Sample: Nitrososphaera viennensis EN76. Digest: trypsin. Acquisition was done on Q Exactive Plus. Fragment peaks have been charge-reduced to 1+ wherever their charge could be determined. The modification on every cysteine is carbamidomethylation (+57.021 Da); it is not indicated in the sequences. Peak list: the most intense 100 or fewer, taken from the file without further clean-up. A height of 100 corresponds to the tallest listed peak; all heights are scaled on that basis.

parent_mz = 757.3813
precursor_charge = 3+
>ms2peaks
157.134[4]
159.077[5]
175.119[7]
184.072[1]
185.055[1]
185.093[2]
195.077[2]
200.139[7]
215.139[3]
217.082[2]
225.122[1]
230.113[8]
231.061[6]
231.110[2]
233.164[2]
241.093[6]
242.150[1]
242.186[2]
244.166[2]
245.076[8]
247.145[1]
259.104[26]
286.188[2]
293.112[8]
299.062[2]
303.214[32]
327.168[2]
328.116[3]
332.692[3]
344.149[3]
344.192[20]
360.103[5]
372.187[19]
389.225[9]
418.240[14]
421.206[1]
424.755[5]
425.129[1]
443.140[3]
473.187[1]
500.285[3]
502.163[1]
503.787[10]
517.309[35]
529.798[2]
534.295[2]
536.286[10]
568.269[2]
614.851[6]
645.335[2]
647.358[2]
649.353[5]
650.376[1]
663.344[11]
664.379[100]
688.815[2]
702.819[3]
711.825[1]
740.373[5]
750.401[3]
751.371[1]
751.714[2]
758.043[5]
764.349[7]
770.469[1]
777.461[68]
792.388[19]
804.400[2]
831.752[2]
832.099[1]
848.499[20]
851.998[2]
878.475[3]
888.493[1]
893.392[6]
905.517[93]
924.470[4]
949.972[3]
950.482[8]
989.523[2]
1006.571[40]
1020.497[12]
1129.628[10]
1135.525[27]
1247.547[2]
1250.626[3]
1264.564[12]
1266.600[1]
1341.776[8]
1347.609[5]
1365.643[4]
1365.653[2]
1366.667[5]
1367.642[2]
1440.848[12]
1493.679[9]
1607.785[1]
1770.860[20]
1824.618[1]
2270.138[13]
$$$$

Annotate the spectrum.
303.214 [y2 +RK], 418.240 [y3 +D], 517.309 [y4 +V], 664.379 [y5 +F], 332.692 [y5^2+], 777.461 [y6 +L], 848.499 [y7 +A], 424.755 [y7^2+], 905.517 [y8 +G], 1006.571 [y9 +T], 503.787 [y9^2+], 1250.626 [y11 +DE], 1365.653 [y12 +D], 1607.785 [y14 +EI], 804.400 [y14^2+], 1770.860 [y15 +Y], 949.972 [y16^2+ +K], 259.104 [b3 +GSN], 372.187 [b4 +I], 500.285 [b5 +K], 663.344 [b6 +Y], 792.388 [b7 +E], 1020.497 [b9 +ID], 1135.525 [b10 +D], 568.269 [b10^2+], 1264.564 [b11 +E], 711.825 [b13^2+ +TG], 1493.679 [b14 +A], 286.188 [y2-17], 647.358 [y5-17], 888.493 [y8-17], 241.093 [b3-18], 645.335 [b6-18], 1247.547 [b11-17], 1347.609 [b12-18], 702.819 [b13-18^2+], 231.110 [a3], 344.192 [a4], 751.371 [prec-18^3+], 751.714 [prec-17^3+], 2270.138 [prec], 159.077 [int(TG)], 217.082 [int(DE-28)], 230.113 [int(TGA)], 231.061 [int(DD)], 242.150 [int(GAL)], 242.186 [int(IK)], 245.076 [int(DE)], 247.145 [int(FV)], 293.112 [int(YE)], 360.103 [int(DDE)], 421.206 [int(KYE)], 473.187 [int(EIDD)], 534.295 [int(IKYE)]

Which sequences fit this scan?
GSNIKYEIDDETGALFVDRK (0.99)